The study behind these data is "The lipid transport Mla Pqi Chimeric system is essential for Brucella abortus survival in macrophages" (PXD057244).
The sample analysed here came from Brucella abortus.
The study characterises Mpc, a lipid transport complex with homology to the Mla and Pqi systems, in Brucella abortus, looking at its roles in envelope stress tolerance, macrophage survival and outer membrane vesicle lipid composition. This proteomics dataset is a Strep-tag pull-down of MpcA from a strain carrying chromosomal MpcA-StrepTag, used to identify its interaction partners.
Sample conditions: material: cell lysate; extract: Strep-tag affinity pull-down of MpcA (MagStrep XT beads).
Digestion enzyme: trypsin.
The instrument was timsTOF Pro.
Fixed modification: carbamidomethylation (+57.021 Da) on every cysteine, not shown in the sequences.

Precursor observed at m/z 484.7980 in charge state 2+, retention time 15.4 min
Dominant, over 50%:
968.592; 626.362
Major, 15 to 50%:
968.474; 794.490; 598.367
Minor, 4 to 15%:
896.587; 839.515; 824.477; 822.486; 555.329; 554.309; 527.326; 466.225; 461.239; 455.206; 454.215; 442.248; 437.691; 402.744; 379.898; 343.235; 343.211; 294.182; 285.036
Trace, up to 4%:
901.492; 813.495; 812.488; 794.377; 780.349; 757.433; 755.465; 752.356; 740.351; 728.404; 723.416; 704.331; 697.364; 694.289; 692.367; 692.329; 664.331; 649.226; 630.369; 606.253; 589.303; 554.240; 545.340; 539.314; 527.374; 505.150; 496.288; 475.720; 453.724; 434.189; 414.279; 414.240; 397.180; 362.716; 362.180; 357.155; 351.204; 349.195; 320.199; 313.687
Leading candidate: RGEVLAPVK, probability 0.99
PTMs: none
Molecular formula: C43H77N13O12
Monoisotopic mass: 967.5815 Da
Precursor mass error: -0.0 ppm
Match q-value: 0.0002
Protein's organism: Brucella abortus
Fragment matches: b_6++ = 313.687, y_3 = 343.235, b_8-H2O++ = 402.744, y_4 = 414.279, b_4 = 442.248, b_5 = 555.329, a_6 = 598.367, b_6 = 626.362, b_7 = 723.416, y_7 = 755.465, y_8-H2O = 794.490, y_8 = 812.488, y_8 isotope = 813.495, b_8 = 822.486, parent = 968.592